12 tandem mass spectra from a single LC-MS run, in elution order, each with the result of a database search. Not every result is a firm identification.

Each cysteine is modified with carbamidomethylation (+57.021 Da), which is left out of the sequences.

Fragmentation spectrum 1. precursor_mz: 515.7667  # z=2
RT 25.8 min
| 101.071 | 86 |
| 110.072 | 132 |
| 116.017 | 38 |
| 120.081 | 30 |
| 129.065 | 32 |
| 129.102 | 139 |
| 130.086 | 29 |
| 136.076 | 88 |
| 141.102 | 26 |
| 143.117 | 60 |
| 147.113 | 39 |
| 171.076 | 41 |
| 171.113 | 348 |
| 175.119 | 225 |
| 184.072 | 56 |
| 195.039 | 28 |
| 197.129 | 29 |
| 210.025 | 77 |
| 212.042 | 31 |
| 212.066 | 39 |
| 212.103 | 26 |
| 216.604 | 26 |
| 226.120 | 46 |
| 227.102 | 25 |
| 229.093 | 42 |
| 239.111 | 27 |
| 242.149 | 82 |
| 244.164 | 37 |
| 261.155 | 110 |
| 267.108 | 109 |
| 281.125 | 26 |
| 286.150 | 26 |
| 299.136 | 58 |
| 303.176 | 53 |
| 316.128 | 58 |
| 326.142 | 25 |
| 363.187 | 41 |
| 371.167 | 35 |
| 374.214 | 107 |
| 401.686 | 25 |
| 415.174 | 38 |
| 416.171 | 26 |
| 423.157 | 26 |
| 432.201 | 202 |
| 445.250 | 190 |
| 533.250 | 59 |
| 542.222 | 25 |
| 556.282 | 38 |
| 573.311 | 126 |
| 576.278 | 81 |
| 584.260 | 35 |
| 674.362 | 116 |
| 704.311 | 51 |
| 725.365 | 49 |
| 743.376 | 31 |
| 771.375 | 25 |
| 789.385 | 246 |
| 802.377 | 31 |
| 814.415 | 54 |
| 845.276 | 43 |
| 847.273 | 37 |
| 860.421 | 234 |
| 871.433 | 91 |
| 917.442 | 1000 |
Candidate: IGAS(+27.99)TQAAQR
How sure: 90%
Chemical formula: C41H71N15O16
Theoretical neutral mass: 1029.5203 Da
Mass error: -1.4 ppm
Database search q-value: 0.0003
What each peak is: 101.071 imm(Q), 129.065 internal GA, 143.117 a2, 171.113 b2, 175.119 y1, 242.149 b3, 286.150 y2-17, 303.176 y2, 374.214 y3, 445.250 y4, 556.282 y5-17, 573.311 y5, 674.362 y6, 771.375 y7-18, 789.385 y7, 860.421 y8, 917.442 y9

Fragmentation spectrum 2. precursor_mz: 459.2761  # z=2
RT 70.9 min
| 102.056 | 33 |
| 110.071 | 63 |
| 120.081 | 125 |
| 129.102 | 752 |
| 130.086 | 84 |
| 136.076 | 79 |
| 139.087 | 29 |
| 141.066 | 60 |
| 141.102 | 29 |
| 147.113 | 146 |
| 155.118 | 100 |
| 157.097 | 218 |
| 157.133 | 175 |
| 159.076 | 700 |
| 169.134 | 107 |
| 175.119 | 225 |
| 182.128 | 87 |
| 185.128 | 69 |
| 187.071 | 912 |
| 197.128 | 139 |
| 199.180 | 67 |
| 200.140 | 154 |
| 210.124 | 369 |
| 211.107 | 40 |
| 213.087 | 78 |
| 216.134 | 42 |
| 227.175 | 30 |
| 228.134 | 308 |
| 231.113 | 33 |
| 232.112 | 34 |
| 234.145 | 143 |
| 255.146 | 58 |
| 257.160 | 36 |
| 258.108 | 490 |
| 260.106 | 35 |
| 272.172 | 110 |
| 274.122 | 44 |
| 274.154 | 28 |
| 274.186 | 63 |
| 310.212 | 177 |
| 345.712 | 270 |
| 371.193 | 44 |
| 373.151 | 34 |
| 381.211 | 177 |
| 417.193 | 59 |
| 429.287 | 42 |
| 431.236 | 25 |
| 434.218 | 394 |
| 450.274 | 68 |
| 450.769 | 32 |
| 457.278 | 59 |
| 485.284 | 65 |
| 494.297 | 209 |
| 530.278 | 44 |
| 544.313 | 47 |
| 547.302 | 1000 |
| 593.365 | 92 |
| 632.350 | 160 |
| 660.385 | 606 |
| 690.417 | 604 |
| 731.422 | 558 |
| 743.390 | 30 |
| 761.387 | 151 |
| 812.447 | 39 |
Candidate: (+27.99)-KAPVLFSK
How sure: 75%
Alternative assignments: K(+27.99)APVLFSK (confidence 10%)
What each peak is for the first candidate: 120.081 imm(F), 129.102 a1, 130.086 y1-17, 147.113 y1, 157.097 b1, 200.140 a2, 210.124 b2-18, 211.107 b2-17, 216.134 y2-18, 228.134 b2, 234.145 y2, 310.212 internal PVL, 345.712 y6^2, 381.211 y3, 450.274 precursor-18^2, 457.278 internal PVLF, 494.297 y4, 544.313 internal PVLFS, 593.365 y5, 690.417 y6

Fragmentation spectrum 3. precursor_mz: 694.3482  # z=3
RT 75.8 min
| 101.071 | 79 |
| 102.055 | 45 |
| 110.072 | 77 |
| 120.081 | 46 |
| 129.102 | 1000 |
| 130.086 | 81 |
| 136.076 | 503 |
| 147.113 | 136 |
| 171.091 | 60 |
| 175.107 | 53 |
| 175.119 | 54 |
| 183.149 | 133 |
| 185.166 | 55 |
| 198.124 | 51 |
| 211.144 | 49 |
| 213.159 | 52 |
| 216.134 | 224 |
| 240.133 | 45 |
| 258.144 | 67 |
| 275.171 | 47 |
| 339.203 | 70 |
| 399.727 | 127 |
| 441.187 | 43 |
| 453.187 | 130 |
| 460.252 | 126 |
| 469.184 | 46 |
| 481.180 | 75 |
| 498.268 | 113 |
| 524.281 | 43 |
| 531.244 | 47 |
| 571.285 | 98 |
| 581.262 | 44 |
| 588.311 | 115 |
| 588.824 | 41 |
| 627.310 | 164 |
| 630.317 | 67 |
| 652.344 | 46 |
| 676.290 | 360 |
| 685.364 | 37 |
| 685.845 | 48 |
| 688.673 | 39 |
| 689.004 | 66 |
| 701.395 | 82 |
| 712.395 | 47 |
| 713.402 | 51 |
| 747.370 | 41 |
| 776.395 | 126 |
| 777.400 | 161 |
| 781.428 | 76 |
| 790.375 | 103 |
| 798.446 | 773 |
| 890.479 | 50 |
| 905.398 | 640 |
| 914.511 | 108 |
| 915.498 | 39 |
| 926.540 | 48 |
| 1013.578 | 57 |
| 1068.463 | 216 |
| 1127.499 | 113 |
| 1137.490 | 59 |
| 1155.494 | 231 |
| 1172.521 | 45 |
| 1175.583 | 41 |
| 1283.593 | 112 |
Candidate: (+27.99)-VRVDEYDYSKPIQGQQK
How sure: 45%
What each peak is: 101.071 imm(Q), 102.055 imm(E), 129.102 y1-18, 130.086 y1-17, 136.076 imm(Y), 147.113 y1, 183.149 internal PI-28, 198.124 internal SK-18, 211.144 internal PI, 216.134 internal SK, 258.144 y2-17, 275.171 y2, 339.203 internal PIQ, 399.727 y7^2, 460.252 y4, 498.268 b4, 524.281 internal PIQGQ, 571.285 y5-17, 588.311 y5, 588.824 y10^2, 627.310 b5, 652.344 internal PIQGQQ, 688.673 precursor-17^3, 689.004 precursor-17^3 13C, 701.395 y6, 747.370 b12^2, 781.428 y7-17, 790.375 b6, 798.446 y7, 905.398 b7, 926.540 y8, 1013.578 y9, 1068.463 b8, 1127.499 a9, 1137.490 b9-18, 1155.494 b9, 1283.593 b10

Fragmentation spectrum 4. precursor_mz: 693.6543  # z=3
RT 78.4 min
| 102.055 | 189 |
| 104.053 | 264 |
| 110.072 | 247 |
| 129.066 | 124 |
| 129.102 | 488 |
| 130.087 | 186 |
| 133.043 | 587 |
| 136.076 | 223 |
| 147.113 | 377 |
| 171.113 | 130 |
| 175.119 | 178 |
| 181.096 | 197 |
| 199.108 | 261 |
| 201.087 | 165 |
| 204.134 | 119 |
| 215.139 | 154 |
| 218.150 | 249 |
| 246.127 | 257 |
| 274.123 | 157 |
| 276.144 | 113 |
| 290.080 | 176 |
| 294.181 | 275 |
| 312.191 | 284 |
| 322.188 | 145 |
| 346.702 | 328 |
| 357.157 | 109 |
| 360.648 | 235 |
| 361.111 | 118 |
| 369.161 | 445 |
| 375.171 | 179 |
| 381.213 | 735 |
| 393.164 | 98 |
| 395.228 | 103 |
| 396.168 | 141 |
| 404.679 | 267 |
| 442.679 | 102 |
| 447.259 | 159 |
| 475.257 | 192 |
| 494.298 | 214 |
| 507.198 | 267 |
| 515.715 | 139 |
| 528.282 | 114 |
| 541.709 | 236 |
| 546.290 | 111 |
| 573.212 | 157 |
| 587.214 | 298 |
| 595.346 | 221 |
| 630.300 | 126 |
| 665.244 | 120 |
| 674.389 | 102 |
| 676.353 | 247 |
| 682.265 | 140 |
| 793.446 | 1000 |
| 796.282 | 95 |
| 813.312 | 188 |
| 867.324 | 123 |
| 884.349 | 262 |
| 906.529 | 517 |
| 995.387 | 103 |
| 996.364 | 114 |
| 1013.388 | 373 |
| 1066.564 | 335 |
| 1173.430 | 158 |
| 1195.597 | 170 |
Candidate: (+27.99)-KHNNCMAECLTPTIYAK
How sure: 80%
Alternative assignments: K(+27.99)HNNCMAECLTPTIYAK (confidence 5%)
What each peak is for the first candidate: 102.055 imm(E), 104.053 imm(M), 110.072 imm(H), 129.102 a1, 130.087 y1-17, 133.043 imm(C(cam)), 136.076 imm(Y), 147.113 y1, 171.113 internal TP-28, 181.096 internal TP-18, 199.108 internal TP, 201.087 internal AE, 215.139 internal LT, 218.150 y2, 246.127 internal CL-28, 274.123 internal CL, 276.144 b2-18, 290.080 internal EC, 294.181 internal LTP-18, 312.191 internal LTP, 346.702 y6^2, 357.157 internal CLT-18, 375.171 internal CLT, 381.213 y3, 442.679 b7^2, 475.257 internal PTIY, 494.298 y4, 507.198 b8^2, 546.290 internal PTIYA, 587.214 b9^2, 595.346 y5, 665.244 b5-17, 674.389 y6-18, 682.265 b5, 793.446 y7, 796.282 b6-17, 813.312 b6, 867.324 b7-17, 884.349 b7, 906.529 y8, 995.387 b8-18, 996.364 b8-17, 1013.388 b8, 1066.564 y9, 1173.430 b9, 1195.597 y10

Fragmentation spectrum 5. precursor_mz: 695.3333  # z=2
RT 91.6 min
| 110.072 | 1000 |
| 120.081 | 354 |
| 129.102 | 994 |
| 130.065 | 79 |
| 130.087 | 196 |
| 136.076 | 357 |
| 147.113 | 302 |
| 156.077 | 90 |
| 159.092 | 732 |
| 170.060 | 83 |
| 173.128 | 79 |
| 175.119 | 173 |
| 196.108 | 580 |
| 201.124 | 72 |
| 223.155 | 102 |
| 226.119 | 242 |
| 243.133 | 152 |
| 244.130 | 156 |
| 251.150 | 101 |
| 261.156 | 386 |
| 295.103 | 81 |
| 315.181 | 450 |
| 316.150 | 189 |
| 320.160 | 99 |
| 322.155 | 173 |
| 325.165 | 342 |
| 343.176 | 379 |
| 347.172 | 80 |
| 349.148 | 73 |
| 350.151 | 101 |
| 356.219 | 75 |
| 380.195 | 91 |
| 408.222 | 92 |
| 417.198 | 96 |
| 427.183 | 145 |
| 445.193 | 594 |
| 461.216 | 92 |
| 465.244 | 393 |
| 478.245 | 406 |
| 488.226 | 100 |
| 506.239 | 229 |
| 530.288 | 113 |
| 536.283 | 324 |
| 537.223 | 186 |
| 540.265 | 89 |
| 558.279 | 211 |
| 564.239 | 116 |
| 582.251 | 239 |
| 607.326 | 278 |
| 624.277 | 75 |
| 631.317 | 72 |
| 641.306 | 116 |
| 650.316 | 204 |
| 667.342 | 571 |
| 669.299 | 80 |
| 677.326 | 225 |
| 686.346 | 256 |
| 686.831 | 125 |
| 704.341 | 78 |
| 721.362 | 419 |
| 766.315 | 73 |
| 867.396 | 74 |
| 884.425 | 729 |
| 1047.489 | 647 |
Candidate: (+27.99)-KWYYNAAGFNK
How sure: 60%
Alternative assignments: K(+27.99)WYYNAAGFNK (confidence 25%)
What each peak is for the first candidate: 120.081 imm(F), 129.102 a1, 130.087 y1-17, 136.076 imm(Y), 147.113 y1, 159.092 imm(W), 244.130 y2-17, 261.156 y2, 315.181 a2, 322.155 internal WY-28, 325.165 b2-18, 343.176 b2, 347.172 internal AAGF, 349.148 internal YNA, 350.151 internal WY, 408.222 y3, 465.244 y4, 478.245 a3, 488.226 b3-18, 506.239 b3, 536.283 y5, 607.326 y6, 641.306 a4, 669.299 b4, 704.341 y7-17, 721.362 y7, 766.315 b5-17, 867.396 y8-17, 884.425 y8, 1047.489 y9

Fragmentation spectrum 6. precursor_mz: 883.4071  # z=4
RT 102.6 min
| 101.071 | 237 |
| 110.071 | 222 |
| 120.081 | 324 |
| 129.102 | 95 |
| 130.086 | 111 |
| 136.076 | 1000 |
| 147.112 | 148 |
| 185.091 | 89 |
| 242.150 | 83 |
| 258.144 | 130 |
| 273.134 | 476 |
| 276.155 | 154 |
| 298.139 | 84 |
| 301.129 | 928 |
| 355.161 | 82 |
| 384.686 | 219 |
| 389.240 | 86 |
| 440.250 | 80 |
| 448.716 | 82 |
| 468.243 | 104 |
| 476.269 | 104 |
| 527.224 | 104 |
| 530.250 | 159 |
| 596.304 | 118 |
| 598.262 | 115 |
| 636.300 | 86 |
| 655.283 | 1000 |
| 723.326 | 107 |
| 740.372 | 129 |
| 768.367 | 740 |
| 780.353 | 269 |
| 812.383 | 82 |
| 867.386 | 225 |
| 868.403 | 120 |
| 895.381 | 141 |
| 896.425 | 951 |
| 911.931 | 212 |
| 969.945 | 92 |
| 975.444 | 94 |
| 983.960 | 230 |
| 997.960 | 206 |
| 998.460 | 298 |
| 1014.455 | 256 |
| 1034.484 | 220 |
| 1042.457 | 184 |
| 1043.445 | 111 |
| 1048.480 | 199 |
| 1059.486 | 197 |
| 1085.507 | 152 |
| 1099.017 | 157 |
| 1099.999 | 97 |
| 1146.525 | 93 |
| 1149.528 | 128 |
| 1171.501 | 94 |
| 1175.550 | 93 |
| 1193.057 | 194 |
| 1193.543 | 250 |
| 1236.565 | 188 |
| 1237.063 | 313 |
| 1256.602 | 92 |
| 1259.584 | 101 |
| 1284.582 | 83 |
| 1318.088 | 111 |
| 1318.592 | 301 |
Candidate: HYPEAGIQYSSTTTGDGRPLDIEFS(+27.99)GSCSLEK
How sure: 75%
What each peak is: 101.071 imm(Q), 110.071 imm(H), 120.081 imm(F), 129.102 y1-18, 130.086 y1-17, 136.076 imm(Y), 147.112 y1, 242.150 internal IQ, 258.144 y2-18, 273.134 a2, 276.155 y2, 298.139 internal PEA, 301.129 b2, 355.161 internal PEAG, 384.686 b7^2, 389.240 y3, 448.716 b8^2, 468.243 internal PEAGI, 476.269 y4, 527.224 b4, 530.250 b9^2, 596.304 internal PEAGIQ, 598.262 b5, 636.300 y5, 655.283 b6, 723.326 y6, 740.372 a7, 768.367 b7, 780.353 y7, 895.381 y8, 896.425 b8, 911.931 y16^2, 997.960 y18^2, 998.460 y18^2 13C, 1042.457 y9, 1048.480 y19^2, 1059.486 b9, 1099.017 y20^2, 1146.525 b10, 1149.528 y21^2, 1171.501 y10, 1193.057 y22^2, 1236.565 y23^2, 1237.063 y23^2 13C, 1284.582 y11, 1318.088 y24^2, 1318.592 y24^2 13C

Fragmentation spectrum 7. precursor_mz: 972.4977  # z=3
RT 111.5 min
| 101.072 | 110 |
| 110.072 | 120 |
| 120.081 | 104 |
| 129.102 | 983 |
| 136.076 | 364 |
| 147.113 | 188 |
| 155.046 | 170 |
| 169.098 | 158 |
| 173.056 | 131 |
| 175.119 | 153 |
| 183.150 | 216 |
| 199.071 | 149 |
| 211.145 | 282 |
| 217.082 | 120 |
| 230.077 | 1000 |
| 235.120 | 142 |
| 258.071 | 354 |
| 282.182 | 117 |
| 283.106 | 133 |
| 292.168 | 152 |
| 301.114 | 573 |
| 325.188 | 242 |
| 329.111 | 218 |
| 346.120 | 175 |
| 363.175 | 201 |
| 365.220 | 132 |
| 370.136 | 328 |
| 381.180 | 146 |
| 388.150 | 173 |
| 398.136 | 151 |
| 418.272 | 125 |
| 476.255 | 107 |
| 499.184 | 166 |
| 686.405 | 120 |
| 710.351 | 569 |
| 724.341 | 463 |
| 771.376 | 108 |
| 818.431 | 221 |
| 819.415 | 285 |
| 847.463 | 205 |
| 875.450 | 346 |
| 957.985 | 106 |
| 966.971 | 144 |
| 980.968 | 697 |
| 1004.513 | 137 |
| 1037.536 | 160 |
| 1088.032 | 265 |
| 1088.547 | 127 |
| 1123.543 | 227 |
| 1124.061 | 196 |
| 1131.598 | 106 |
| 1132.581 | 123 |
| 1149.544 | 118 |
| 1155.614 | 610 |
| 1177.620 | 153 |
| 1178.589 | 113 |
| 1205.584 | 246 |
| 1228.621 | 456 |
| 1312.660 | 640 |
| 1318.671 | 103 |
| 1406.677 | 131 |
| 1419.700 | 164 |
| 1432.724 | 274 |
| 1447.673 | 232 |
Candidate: YKPAPLATLPS(+27.99)TLDPAEYDVSPETRR
How sure: 15%
Alternative assignments: YKPAPLATLPSTLDPAEYDVS(+27.99)PETRR (confidence 10%); YKPAPLATLPST(+27.99)LDPAEYDVSPETRR (confidence 5%); YKPAPLATLPSTLDPAEYDVSPET(+27.99)RR (confidence 5%)
What each peak is for the first candidate: 136.076 imm(Y), 175.119 y1, 282.182 internal APL, 292.168 b2, 710.351 y12^2, 875.450 y24^3, 980.968 y17^2, 1088.032 y19^2, 1123.543 y20^2, 1228.621 y22^2, 1312.660 y24^2, 1419.700 y12

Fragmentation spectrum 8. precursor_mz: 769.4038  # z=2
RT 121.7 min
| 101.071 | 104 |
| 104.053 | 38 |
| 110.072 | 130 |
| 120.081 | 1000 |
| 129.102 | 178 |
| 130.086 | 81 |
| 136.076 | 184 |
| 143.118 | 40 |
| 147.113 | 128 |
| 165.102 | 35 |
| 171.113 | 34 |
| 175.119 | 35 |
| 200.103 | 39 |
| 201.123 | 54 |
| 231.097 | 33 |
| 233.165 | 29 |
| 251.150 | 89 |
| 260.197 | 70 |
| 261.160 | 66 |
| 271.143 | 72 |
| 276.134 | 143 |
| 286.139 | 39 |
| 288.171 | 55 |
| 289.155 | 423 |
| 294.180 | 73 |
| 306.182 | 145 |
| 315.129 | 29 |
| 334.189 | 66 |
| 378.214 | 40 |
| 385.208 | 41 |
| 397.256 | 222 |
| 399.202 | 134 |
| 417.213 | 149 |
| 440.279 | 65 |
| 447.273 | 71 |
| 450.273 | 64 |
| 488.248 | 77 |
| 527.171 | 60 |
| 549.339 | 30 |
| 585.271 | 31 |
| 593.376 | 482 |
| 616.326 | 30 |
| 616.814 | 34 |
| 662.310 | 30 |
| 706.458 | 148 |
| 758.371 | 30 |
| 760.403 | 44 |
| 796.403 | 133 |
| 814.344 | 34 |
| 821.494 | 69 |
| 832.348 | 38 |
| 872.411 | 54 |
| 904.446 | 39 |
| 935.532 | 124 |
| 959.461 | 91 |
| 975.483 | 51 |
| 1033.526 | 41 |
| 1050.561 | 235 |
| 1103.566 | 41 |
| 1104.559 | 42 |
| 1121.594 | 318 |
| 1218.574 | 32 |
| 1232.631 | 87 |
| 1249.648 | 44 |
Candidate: (+27.99)-LFQADNDLPVHLK
How sure: 75%
What each peak is: 101.071 imm(Q), 110.072 imm(H), 120.081 imm(F), 129.102 y1-18, 130.086 y1-17, 147.113 y1, 200.103 internal QA, 251.150 internal HL, 260.197 y2, 261.160 a2, 271.143 b2-18, 276.134 internal FQ, 289.155 b2, 315.129 internal QAD, 334.189 internal PVH, 397.256 y3, 399.202 b3-18, 417.213 b3, 447.273 internal LPVH, 488.248 b4, 585.271 b5-18, 593.376 y5, 616.326 y11-18^2, 616.814 y11-17^2, 706.458 y6, 760.403 precursor-18^2, 814.344 b7-18, 821.494 y7, 832.348 b7, 935.532 y8, 1033.526 y9-17, 1050.561 y9, 1104.559 y10-17, 1121.594 y10, 1232.631 y11-17, 1249.648 y11

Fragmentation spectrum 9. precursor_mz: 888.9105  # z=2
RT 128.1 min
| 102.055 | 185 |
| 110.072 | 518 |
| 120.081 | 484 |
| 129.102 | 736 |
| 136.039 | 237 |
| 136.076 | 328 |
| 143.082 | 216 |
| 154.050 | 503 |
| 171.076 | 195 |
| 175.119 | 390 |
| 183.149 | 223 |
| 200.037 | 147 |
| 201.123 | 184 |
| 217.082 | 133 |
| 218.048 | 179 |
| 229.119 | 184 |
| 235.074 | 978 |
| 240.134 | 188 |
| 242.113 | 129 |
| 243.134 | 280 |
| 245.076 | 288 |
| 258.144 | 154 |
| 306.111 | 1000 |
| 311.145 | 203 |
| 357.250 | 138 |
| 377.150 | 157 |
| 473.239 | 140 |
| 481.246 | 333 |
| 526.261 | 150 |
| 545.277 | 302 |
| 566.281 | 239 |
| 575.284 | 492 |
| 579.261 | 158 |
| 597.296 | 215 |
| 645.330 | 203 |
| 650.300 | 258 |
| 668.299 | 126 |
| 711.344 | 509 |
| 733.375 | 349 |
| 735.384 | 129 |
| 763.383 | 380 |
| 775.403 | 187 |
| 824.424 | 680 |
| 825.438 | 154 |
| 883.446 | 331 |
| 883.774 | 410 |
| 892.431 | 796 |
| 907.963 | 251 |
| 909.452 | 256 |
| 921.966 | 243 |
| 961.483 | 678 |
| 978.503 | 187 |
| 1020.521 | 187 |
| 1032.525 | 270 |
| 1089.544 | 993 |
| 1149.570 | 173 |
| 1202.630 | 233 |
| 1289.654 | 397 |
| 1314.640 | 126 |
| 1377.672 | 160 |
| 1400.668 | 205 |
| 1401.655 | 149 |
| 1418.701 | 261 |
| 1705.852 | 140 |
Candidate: SM(+15.99)AASGN(+0.98)LGHTPFLDEL
How sure: 50%
What each peak is: 102.055 imm(E), 110.072 imm(H), 120.081 imm(F), 171.076 b2-64, 235.074 b2, 242.113 b3-64, 243.134 y2-18, 306.111 b3, 377.150 b4, 473.239 internal PFLD, 733.375 y6, 1400.668 y13, 1401.655 b14

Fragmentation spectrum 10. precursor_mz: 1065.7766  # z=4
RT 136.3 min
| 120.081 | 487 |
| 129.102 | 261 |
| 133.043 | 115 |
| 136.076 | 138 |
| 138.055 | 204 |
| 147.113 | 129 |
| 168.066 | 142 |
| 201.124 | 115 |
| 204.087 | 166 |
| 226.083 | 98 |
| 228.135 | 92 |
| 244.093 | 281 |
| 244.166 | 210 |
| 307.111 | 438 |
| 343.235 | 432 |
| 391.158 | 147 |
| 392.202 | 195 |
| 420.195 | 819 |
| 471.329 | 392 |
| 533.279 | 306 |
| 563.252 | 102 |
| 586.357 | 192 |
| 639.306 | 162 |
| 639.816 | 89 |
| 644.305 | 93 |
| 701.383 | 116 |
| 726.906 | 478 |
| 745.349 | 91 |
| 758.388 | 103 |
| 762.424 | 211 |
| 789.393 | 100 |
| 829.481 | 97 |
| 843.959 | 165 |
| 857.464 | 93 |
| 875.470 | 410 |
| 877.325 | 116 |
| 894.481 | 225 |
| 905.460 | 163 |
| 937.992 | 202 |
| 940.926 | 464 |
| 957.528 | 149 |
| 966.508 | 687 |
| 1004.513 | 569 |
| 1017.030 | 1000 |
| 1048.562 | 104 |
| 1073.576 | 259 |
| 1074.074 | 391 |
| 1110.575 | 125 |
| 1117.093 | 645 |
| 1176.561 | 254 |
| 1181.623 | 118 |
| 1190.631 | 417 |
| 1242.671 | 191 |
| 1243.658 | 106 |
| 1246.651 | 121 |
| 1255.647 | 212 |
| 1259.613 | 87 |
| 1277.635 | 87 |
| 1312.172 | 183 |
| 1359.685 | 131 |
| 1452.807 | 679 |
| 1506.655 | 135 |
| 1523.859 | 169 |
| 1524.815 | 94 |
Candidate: (+27.99)-MFILDKVEGDTCSLNEFSITGSTYAPIGEVQKDDKPVK
How sure: 80%
What each peak is: 120.081 imm(F), 129.102 y1-18, 133.043 imm(C(cam)), 136.076 imm(Y), 147.113 y1, 201.124 internal SL, 226.083 internal NE-18, 228.135 internal LN, 244.093 internal NE, 307.111 b2, 343.235 y3, 391.158 internal NEF, 392.202 a3, 420.195 b3, 471.329 y4, 533.279 b4, 586.357 y5, 639.306 b11^2, 701.383 y6, 726.906 y13^2, 758.388 b6-18, 762.424 y14^2, 829.481 y7, 843.959 y15^2, 857.464 b7-18, 875.470 b7, 894.481 y16^2, 937.992 y17^2, 940.926 b16^2, 957.528 y8, 966.508 y18^2, 1004.513 b8, 1017.030 y19^2, 1073.576 y20^2, 1074.074 y20^2 13C, 1117.093 y21^2, 1176.561 b10, 1181.623 y22-18^2, 1190.631 y22^2, 1242.671 y11, 1312.172 y24^2, 1452.807 y13, 1506.655 b13-18

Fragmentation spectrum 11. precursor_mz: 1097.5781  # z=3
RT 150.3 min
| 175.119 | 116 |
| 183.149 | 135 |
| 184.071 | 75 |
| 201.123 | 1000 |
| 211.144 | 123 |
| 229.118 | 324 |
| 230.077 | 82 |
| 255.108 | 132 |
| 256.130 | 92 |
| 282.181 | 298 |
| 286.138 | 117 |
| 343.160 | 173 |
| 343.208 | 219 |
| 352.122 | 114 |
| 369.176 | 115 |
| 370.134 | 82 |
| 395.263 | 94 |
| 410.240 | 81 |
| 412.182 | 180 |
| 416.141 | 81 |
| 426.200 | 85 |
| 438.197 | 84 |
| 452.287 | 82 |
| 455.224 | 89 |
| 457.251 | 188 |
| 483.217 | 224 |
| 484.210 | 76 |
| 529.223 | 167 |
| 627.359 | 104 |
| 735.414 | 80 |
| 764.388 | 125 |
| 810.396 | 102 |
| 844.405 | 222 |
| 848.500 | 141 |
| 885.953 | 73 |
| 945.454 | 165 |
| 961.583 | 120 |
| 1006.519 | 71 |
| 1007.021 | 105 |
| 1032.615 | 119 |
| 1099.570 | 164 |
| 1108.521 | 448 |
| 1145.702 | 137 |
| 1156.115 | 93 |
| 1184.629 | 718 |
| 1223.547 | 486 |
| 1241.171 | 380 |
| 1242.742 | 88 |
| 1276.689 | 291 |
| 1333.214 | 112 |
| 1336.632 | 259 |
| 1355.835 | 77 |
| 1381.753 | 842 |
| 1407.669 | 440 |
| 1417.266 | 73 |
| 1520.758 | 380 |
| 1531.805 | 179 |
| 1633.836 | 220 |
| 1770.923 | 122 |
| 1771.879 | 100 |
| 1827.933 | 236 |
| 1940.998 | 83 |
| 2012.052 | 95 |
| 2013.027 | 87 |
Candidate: DLGGS(+27.99)APLAIGLSVALGHLLAIDYTGCGINPAR
How sure: 80%
What each peak is: 175.119 y1, 183.149 internal PL-28, 201.123 a2, 211.144 internal PL, 229.118 b2, 230.077 internal GGS(+27.99), 282.181 internal APL, 286.138 b3, 343.160 b4, 343.208 y3, 395.263 internal PLAI, 452.287 internal PLAIG, 457.251 y4, 529.223 b6, 627.359 y6, 810.396 b9, 844.405 y8, 885.953 y16^2, 945.454 y9, 1006.519 y19^2, 1007.021 y19^2 13C, 1099.570 y21^2, 1108.521 y10, 1156.115 y22^2, 1184.629 y23^2, 1223.547 y11, 1241.171 y24^2, 1276.689 y25^2, 1333.214 y26^2, 1336.632 y12, 1381.753 y27^2, 1407.669 y13, 1417.266 y28^2, 1520.758 y14, 1531.805 y31^2, 1633.836 y15, 1827.933 y17, 1940.998 y18, 2012.052 y19

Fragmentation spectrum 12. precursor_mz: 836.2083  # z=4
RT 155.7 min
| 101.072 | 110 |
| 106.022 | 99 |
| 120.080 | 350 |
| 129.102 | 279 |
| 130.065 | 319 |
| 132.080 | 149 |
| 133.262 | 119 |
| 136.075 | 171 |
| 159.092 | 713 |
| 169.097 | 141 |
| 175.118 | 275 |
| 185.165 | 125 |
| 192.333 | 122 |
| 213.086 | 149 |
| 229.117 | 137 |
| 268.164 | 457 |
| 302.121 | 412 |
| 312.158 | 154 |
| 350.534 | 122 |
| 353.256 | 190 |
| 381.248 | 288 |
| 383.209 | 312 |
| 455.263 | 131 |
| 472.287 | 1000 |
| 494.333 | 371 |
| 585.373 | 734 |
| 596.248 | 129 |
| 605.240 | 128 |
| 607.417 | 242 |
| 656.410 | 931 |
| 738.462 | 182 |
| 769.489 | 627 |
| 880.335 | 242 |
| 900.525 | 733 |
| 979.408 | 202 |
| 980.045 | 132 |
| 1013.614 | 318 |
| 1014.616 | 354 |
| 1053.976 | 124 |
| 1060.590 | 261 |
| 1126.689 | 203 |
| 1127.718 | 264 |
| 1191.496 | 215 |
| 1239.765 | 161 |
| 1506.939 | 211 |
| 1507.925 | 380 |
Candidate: TSTM(+15.99)DAQEVETIWTILPAVILIMIALPSLR
How sure: 90%
Chemical formula: C151H253N35O45S2
Theoretical neutral mass: 3340.8026 Da
Mass error: +0.4 ppm
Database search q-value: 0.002
What each peak is: 101.072 imm(Q), 159.092 imm(W), 169.097 internal PA, 175.118 y1, 229.117 internal EV, 268.164 internal PAV, 381.248 internal LPAV, 455.263 y4-17, 472.287 y4, 494.333 internal PAVIL, 585.373 y5, 607.417 internal PAVILI, 656.410 y6, 769.489 y7, 880.335 b8, 900.525 y8, 979.408 b9, 1013.614 y9, 1014.616 y9 13C, 1126.689 y10, 1191.496 b11-18, 1239.765 y11, 1506.939 y14

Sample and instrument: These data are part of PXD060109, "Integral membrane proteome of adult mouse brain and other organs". organism=Mus musculus. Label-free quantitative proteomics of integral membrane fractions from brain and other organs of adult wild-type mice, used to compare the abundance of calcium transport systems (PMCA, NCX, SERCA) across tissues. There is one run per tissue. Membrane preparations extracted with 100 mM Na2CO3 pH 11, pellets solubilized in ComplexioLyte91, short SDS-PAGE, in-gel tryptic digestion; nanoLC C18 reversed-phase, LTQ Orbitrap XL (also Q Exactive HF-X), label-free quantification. Sample details: genotype: wild type; material: heart; extract: integral membrane fraction (carbonate-extracted); time: adult. The sample was digested using trypsin.